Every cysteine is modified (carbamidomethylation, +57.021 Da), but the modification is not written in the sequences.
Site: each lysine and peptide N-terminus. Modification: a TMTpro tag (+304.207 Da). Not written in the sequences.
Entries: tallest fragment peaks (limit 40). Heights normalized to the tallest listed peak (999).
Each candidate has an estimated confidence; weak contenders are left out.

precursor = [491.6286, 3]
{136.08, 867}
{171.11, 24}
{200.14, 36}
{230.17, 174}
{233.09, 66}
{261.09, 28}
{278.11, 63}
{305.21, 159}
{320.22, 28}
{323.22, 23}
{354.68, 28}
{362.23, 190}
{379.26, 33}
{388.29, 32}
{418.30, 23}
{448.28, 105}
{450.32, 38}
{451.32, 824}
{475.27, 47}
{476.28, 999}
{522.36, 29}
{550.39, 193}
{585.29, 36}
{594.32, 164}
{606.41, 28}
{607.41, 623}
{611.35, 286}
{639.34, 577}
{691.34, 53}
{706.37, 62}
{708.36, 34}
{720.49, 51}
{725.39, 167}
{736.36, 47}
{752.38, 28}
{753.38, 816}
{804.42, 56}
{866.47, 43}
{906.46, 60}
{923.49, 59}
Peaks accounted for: 136.08 = imm Y, 171.11 = int IG, 278.11 = int NY, 305.21 = intact tag, 362.23 = b1+, 448.28 = a2+, 451.32 = y1+, 476.28 = b2+, 550.39 = y2+, 607.41 = y3+, 611.35 = a3+, 639.34 = b3+, 720.49 = y4+, 725.39 = a4+, 736.36 = b4-NH3+, 753.38 = b4+, 866.47 = b5+, 906.46 = b6-NH3+, 923.49 = b6+
Peptide matches: {"GNYNIGVK": "99%"}
Formula: C54[13C]14H111N13[15N]4O18
Precursor mass error: -0.3 ppm
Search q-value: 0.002
Neutral mass: 1471.864 Da

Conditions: Digestion enzyme: trypsin. The spectra were recorded on Orbitrap Exploris 480. Note that fragments of known charge are reported as if singly charged.